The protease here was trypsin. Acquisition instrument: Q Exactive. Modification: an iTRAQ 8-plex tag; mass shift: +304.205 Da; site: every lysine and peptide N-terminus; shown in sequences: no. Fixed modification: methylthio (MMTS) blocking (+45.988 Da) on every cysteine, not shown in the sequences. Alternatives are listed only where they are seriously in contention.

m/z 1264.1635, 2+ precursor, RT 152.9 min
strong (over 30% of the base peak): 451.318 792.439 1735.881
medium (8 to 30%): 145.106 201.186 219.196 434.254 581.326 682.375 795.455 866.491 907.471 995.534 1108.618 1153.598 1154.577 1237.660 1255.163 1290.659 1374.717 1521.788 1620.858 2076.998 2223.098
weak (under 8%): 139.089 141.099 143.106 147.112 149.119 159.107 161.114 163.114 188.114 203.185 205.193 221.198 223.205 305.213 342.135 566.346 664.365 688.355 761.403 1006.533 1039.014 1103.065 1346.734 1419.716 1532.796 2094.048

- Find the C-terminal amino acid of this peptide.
  K, lysine.

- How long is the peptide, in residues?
  It contains 16 residues.

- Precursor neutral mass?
  The value is 2526.312 Da, the product of (m/z − 1.00728) and 2.

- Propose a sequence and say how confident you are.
  * EFTLAEIEHFVDPEDK [99%]

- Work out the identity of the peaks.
  305.213 -> cleaved tag | 434.254 -> b1 | 451.318 -> y1 | 566.346 -> y2 | 581.326 -> b2 | 664.365 -> b3-H2O | 682.375 -> b3 | 761.403 -> b10^2 | 792.439 -> y4 | 795.455 -> b4 | 866.491 -> b5 | 907.471 -> y5 | 995.534 -> b6 | 1006.533 -> y6 | 1039.014 -> b15^2 | 1108.618 -> b7 | 1153.598 -> y7 | 1237.660 -> b8 | 1255.163 -> precursor-H2O^2 | 1290.659 -> y8 | 1374.717 -> b9 | 1419.716 -> y9 | 1521.788 -> b10 | 1532.796 -> y10 | 1620.858 -> b11 | 1735.881 -> b12 | 2076.998 -> b15 | 2094.048 -> y15

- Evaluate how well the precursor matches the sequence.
  The error is +0.8 ppm, given a calculated m/z of 1264.1624.